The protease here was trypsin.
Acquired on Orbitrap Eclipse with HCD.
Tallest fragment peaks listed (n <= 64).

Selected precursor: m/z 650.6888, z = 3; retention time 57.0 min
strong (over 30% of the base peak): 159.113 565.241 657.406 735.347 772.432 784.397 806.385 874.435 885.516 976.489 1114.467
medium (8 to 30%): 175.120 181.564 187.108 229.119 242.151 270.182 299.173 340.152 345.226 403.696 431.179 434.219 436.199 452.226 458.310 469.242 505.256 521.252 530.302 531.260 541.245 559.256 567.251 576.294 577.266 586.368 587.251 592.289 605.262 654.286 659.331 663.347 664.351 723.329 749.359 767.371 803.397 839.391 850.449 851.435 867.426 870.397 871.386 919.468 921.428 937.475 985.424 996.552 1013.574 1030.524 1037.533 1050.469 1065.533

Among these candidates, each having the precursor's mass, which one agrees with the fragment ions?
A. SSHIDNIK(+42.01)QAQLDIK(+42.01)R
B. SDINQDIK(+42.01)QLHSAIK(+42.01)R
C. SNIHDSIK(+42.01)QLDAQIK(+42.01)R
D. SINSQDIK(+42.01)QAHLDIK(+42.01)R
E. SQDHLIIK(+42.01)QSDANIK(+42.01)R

The answer is C, SNIHDSIK(+42.01)QLDAQIK(+42.01)R. A count of matched b and y ions gives 10 for A, 3 for B, 15 for C, 3 for D and 3 for E.

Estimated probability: 90%
Peak assignments: 772.432 y6; 657.406 y5; 885.516 y7; 175.120 y1; 937.475 b8; 767.371 b7; 749.359 b7-H2O; 1065.533 b9; 1013.574 y8; 586.368 y4; 654.286 b6; 919.468 b8-H2O; 458.310 y3; 1037.533 a9; 567.251 b5; 469.242 b8^2+; 996.552 y8-NH3; 452.226 b4; 434.219 b4-H2O; 345.226 y2